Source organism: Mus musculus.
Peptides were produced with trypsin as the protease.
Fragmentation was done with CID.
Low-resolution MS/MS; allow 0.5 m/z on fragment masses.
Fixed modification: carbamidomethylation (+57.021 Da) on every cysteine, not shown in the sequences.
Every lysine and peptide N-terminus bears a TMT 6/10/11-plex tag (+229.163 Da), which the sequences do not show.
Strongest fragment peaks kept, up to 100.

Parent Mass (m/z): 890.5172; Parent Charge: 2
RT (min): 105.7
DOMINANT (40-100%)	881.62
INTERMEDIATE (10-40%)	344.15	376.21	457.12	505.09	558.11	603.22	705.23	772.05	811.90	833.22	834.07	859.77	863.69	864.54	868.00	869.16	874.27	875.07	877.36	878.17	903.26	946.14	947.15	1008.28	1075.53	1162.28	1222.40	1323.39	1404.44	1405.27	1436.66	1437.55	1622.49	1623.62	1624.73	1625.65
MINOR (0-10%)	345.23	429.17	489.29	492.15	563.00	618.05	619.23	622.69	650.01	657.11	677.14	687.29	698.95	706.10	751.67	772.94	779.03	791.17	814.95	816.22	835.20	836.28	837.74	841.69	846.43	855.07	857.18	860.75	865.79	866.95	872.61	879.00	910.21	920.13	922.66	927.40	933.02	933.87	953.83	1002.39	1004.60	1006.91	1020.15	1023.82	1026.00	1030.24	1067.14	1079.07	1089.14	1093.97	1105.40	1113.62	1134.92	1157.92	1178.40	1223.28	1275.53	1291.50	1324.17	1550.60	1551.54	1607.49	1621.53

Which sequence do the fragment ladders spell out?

Precursor m/z 890.5172 at 2+ works out to 1779.020 Da neutral mass.

y-ion ladder, read starting at the C-terminus, from H2O plus a proton (19.018):
y1 376.21: +357.19 = K(+229.16)
y2 505.09: +128.88 = E
y3 618.05: +112.96 = L/I
y(n) 1075.53: +457.48 = an open gap
y(n) 1222.40: +146.87 = F
y(n) 1323.39: +100.99 = T
y(n) 1436.66: +113.27 = L/I
From the final y ion to the full peptide (MH+): 343.37 = N with the terminal +229.16

b series, N-terminal end first, starting from the mass of a proton (1.007):
b1 344.15: +343.14 = N with the terminal +229.16
b2 457.12: +112.97 = L/I
b3 558.11: +100.99 = T
b5 833.22: +275.11 = tentatively C(+57.02) + D, or F + Q, or M(+15.99) + Q, order unknown
b(n) 1162.28: +329.06 = an open gap
b(n) 1275.53: +113.25 = L/I
b(n) 1404.44: +128.91 = E
From the last b ion up to MH+ less water: 357.58 = K(+229.16)

Between the cleavages of b 833.22 and y 1075.53, by the precursor mass: 127.72 = Q

Together the steps give NLTFQ[329.06 Da]LEK, with each open stretch written as its mass. Each L may be isoleucine.

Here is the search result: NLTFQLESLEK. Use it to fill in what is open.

329.06 Da is LES, whose residues add up to 329.159.
Whole peptide: calculated 1779.018 Da, measured 1779.020.

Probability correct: 99%
Fragment annotation:
881.62,precursor-H2O^2
1075.53,y7
705.23,y4 or b4
1323.39,y9
376.21,y1
344.15,b1
1222.40,y8
1404.44,b10
1436.66,y10
558.11,b3
833.22,b5
1437.55,y10 13C
1405.27,b10 13C
457.12,b2
1162.28,b8
505.09,y2
1223.28,y8 13C
618.05,y3
429.17,a2
1275.53,b9
677.14,a4